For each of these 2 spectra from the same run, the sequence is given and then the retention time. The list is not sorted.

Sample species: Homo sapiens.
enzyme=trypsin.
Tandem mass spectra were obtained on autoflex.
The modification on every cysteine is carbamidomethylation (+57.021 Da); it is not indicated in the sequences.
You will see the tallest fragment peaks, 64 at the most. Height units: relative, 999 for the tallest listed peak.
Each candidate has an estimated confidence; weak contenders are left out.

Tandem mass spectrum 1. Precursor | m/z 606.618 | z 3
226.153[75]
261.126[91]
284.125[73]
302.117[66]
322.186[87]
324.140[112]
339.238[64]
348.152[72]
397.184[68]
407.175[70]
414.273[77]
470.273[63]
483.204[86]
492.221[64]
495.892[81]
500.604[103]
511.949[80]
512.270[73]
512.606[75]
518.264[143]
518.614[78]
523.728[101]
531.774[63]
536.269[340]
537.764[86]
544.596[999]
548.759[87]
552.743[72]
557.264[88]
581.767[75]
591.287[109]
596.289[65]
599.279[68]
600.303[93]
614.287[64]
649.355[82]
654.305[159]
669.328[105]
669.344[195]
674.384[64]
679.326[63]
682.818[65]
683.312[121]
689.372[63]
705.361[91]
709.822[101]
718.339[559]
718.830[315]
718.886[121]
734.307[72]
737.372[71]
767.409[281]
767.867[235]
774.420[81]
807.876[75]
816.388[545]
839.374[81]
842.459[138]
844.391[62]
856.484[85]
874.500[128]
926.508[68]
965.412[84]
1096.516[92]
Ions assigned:
544.596	y14+++
718.339	y12++
816.388	y14++
536.269	y4
767.409	y14-H3PO4++
767.867	y13++
669.344	y12-H3PO4++
654.305	y10++
518.264	y4-H2O
874.500	y7
718.886	y13-H3PO4++
591.287	internal PVAGHE
709.822	y12-NH3++
856.484	y7-H2O
649.355	y5
807.876	y14-NH3++
284.125	b3
682.818	y11++
339.238	internal PKI
Putative IDs:
1. GEPVAGHES[Phospho]PKIPYEK (high, 99%)
Elution time: 27.1 minutes

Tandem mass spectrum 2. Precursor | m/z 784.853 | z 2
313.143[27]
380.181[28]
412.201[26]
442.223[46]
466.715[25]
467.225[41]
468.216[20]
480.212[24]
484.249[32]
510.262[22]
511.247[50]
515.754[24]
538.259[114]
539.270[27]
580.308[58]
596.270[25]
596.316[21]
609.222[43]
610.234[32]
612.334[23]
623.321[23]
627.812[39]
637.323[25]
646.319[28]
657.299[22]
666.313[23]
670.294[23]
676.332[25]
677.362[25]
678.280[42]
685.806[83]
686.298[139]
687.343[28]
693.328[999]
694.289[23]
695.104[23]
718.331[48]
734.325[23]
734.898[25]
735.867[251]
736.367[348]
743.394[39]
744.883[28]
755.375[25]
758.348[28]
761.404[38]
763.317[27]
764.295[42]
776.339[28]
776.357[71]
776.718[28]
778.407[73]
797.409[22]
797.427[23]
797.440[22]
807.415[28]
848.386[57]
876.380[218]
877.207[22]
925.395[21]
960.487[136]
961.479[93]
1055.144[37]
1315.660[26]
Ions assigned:
693.328	y7
736.367	precursor-H3PO4++ 13C
735.867	precursor-H3PO4++
876.380	b8
960.487	y10
538.259	internal PPSANA
685.806	y13++
778.407	b8-H3PO4
848.386	a8
511.247	b5-H3PO4
442.223	b4
609.222	b5
467.225	internal PPSAN
776.339	precursor-NH3++
763.317	b7
1315.660	b14-H3PO4
412.201	y4
596.270	y6
734.325	y14++
Putative IDs:
1. TPKDS[Phospho]PGIPPSANAH (high, 99%)
Elution time: 21.4 minutes